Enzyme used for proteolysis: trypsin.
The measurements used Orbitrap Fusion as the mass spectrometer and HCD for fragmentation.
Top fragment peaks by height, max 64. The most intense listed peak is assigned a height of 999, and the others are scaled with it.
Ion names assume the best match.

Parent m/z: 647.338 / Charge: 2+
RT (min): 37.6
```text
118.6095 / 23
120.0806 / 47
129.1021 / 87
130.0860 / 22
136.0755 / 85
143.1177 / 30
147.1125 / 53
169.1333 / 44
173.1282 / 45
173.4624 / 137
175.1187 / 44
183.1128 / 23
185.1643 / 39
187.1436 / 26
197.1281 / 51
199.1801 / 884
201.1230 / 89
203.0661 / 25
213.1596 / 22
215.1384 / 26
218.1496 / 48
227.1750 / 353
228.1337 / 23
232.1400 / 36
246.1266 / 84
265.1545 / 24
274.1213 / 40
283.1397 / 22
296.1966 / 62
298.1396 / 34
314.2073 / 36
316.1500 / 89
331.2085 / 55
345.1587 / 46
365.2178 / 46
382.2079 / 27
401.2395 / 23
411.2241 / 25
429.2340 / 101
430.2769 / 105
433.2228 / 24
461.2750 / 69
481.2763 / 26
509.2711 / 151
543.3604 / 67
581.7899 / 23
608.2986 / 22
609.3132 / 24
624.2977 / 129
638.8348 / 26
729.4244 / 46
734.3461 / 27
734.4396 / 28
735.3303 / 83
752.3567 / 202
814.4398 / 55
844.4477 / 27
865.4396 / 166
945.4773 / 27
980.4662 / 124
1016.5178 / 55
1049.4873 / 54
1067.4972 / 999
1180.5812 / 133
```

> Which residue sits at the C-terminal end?
Lysine (K)

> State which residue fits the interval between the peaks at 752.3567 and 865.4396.
Delta = 113.0829; match: leucine or isoleucine (L/I) (residue mass 113.0841).

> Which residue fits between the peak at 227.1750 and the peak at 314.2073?
Gap: 87.0323 | Match: serine (S) | Residue mass: 87.0320

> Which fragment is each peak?
y1 +K 147.1125
y2 +A 218.1496
y3 +F 365.2178
y5 +GS 509.2711
y6 +D 624.2977
y7 +Q 752.3567
y8 +I 865.4396
y8++ 433.2228
y9 +D 980.4662
y10 +S 1067.4972
y11 +L 1180.5812
b2 +IL 227.1750
b3 +S 314.2073
b4 +D 429.2340
y1-H2O 129.1021
y1-NH3 130.0860
y2-NH3 201.1230
y7-H2O 734.3461
y7-NH3 735.3303
y10-H2O 1049.4873
y11-H2O++ 581.7899
b3-H2O 296.1966
b4-H2O 411.2241
a2 199.1801
a4 401.2395
int. SD 203.0661
int. LSD-H2O 298.1396
int. LSD 316.1500
imm(F) 120.0806

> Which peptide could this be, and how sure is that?
ILSDIQDGSFAK
Confidence: very high, 99%